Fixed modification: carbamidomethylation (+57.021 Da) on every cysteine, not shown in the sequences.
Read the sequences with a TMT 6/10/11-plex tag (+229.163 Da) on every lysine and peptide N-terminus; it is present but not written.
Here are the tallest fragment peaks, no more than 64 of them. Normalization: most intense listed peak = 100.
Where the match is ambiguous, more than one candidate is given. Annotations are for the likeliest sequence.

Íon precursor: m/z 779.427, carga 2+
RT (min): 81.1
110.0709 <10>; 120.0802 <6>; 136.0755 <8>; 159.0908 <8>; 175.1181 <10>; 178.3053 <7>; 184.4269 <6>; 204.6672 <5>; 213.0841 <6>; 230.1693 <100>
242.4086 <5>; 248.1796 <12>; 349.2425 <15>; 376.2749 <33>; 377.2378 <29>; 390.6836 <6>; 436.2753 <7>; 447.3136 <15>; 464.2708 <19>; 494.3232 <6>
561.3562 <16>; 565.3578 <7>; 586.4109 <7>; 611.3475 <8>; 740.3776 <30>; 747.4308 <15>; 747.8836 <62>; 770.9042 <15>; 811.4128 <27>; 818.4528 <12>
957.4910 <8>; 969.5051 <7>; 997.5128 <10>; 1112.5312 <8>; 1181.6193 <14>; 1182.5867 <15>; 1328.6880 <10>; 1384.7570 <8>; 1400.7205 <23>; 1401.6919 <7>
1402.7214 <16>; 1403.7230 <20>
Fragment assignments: 120.0802 (immonium F) | 159.0908 (immonium W) | 230.1693 (intact tag) | 349.2425 (a1+) | 376.2749 (y1+) | 377.2378 (b1+) | 436.2753 (a2+) | 447.3136 (y2+) | 464.2708 (b2+) | 561.3562 (y3+) | 611.3475 (b3+) | 740.3776 (b4+) | 747.4308 (y4+) | 770.9042 (parent-NH3++) | 811.4128 (b5+) | 969.5051 (a6+) | 997.5128 (b6+) | 1181.6193 (y8+) | 1182.5867 (b8+)
ID: FSFEAWNAK
Confidence: very strong
PTMs: only the fixed ones
Elemental formula: C69[13C]8H110N14[15N]2O18
Calculated mass: 1556.8393 Da
Matched intensity: 59%
Cleavages seen: 8 of 8
Precursor neutral mass: 1556.839 Da

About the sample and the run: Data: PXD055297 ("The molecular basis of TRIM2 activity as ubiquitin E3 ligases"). Organisms in this study: Homo sapiens and Mus musculus. Experimental condition: method: TMT isobaric labelling, high pH reversed-phase fractionation, nanoLC-MS/MS DDA; fraction: fraction 7. For digestion, trypsin was used. Fragmented by HCD.